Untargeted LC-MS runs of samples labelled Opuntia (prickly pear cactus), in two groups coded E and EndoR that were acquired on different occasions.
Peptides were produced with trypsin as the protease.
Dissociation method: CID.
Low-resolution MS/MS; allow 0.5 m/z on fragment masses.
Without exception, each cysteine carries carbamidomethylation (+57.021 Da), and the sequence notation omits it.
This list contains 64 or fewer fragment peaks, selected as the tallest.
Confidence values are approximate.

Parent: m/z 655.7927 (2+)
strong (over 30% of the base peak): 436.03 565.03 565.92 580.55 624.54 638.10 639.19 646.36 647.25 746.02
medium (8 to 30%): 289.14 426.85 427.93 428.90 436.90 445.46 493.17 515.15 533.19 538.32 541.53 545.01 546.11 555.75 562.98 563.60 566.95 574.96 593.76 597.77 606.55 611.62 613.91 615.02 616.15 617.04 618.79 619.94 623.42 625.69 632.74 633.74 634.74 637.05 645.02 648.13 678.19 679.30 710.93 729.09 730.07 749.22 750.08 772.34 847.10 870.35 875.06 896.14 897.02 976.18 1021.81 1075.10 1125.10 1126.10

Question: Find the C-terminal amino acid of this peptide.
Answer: R = arginine.

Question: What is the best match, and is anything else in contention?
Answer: GQNDM[+15.9949]AIEFNR (confidence 0.98)

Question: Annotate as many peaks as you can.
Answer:
436.03 → y3
565.03 → y4
678.19 → y5
749.22 → y6
896.14 → y7
746.02 → b7
545.01 → b5-NH3
615.02 → b6-H2O
729.09 → b7-NH3
646.36 → prec-H2O²⁺
565.92 → y4 iso1
679.30 → y5 iso1
730.07 → b7-NH3 iso1
750.08 → y6 iso1

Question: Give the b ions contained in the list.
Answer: b7.

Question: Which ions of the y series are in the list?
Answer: y3, y4, y5, y6 and y7.

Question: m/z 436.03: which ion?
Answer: The peak at m/z 436.03 belongs to y3, i.e. the last 3 residues (FNR), charge 1+.

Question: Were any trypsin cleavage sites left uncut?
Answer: Zero.